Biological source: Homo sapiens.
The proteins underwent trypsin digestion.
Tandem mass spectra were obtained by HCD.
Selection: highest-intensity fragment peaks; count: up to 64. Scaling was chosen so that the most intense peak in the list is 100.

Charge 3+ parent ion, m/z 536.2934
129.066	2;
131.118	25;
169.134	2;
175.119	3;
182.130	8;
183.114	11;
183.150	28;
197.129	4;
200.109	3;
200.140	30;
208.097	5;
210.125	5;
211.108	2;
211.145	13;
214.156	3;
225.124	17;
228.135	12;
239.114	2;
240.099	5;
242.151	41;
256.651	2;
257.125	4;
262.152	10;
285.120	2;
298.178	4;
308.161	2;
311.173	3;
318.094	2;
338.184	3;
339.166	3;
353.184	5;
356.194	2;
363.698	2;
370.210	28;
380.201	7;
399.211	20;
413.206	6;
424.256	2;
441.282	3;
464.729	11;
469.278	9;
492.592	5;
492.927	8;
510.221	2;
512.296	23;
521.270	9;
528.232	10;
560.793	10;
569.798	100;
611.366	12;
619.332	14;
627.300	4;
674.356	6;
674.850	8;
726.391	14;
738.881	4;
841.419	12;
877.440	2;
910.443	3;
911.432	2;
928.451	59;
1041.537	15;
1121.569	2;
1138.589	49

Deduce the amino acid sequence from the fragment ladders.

A neutral mass of 1605.858 Da follows from the precursor at m/z 536.2934 with charge 3+.

The y series is read from the C-terminus and starts from water plus a proton (19.018):
y1 175.119: +156.101 = R
y2 262.152: +87.033 = S
y3 399.211: +137.059 = H
y4 512.296: +113.085 = L/I
y5 611.366: +99.070 = V
y6 726.391: +115.025 = D
y7 841.419: +115.028 = D
y8 928.451: +87.032 = S
y9 1041.537: +113.086 = L/I
y10 1138.589: +97.052 = P
How far from the last y ion to MH+? 468.28 = an unread stretch

b series | from N-terminus | start H+ (1.007):
b2 242.151: +241.144 = a gap consistent with L/I + Q
b3 370.210: +128.059 = Q
b4 469.278: +99.068 = V

Partial sequence: <gap 241.144>QVPLSDDVLHSR. L is written for L/I.

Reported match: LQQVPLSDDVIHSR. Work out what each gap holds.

- LQ: calculated 241.143, observed 241.144
Calculated mass 1605.847 Da; observed 1605.858 Da.

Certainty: very strong, 99%
Interpreted peaks: 175.119 [y(1)]; 262.152 [y(2)]; 399.211 [y(3)]; 200.109 [y(3)++]; 512.296 [y(4)]; 256.651 [y(4)++]; 611.366 [y(5)]; 726.391 [y(6)]; 363.698 [y(6)++]; 841.419 [y(7)]; 928.451 [y(8)]; 464.729 [y(8)++]; 1041.537 [y(9)]; 521.270 [y(9)++]; 1138.589 [y(10)]; 569.798 [y(10)++]; 619.332 [y(11)++]; 242.151 [b(2)]; 370.210 [b(3)]; 469.278 [b(4)]; 910.443 [y(8)-H2O]; 911.432 [y(8)-NH3]; 1121.569 [y(10)-NH3]; 560.793 [y(10)-H2O++]; 674.356 [y(12)-H2O++]; 674.850 [y(12)-NH3++]; 738.881 [y(13)-NH3++]; 225.124 [b(2)-NH3]; 353.184 [b(3)-NH3]; 214.156 [a(2)]; 441.282 [a(4)]; 169.134 [int(VP-CO)]; 183.150 [int(PL-CO)]; 197.129 [int(VP)]; 200.140 [int(QV-CO)]; 211.145 [int(PL)]; 228.135 [int(QV)]; 257.125 [int(QQ)]; 298.178 [int(PLS)]; 318.094 [int(SDD)]; 338.184 [int(IHS)]; 356.194 [int(QQV)]; 413.206 [int(PLSD)]; 528.232 [int(PLSDD)]; 627.300 [int(PLSDDV)]